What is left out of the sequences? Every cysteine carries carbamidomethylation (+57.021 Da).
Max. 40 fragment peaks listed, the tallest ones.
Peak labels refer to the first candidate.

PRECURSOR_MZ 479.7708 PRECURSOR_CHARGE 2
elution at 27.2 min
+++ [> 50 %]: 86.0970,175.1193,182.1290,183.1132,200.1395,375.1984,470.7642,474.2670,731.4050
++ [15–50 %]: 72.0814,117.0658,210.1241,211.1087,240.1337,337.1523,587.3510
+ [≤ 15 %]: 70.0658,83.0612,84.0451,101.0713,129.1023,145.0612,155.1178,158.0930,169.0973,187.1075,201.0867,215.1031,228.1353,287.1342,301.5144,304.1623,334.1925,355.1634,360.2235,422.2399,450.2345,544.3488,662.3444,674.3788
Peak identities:
- 175.1193: y1 +R
- 304.1623: y2 +E
- 375.1984: y3 +A
- 474.2670: y4 +V
- 587.3510: y5 +L
- 674.3788: y6 +S
- 731.4050: y7 +G
- 228.1353: b2 +QV
- 158.0930: y1-NH3
- 287.1342: y2-NH3
- 210.1241: b2-H2O
- 211.1087: b2-NH3
- 355.1634: b4-NH3
- 101.0713: a1
- 200.1395: a2
- 470.7642: parent-H2O^2+
- 117.0658: internal-GS-CO
- 145.0612: internal-GS
- 201.0867: internal-AE
- 72.0814: V immonium
- 84.0451: E-H2O immonium
- 86.0970: L/I immonium
ID: QVGSLVAER 99%
Calculated monoisotopic mass: 957.5243 Da | Precursor mass error: +2.8 ppm | Share of listed intensity explained: 67% | Bonds covered: 7 of 8 | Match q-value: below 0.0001 | Protein match: Large ribosomal subunit protein uL18 (rplR, A0ABY6IA56) | Position in protein: 83-91 | Species: Streptomyces peucetius

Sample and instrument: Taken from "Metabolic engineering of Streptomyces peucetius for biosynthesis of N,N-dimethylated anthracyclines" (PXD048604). Sampled organism(s): Streptomyces peucetius subsp. caesius. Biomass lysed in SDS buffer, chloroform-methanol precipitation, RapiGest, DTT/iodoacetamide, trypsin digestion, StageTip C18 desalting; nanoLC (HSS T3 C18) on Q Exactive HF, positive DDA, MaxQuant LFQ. The protein sample was treated with trypsin for digestion. Instrument: Q Exactive HF (fragmentation by HCD).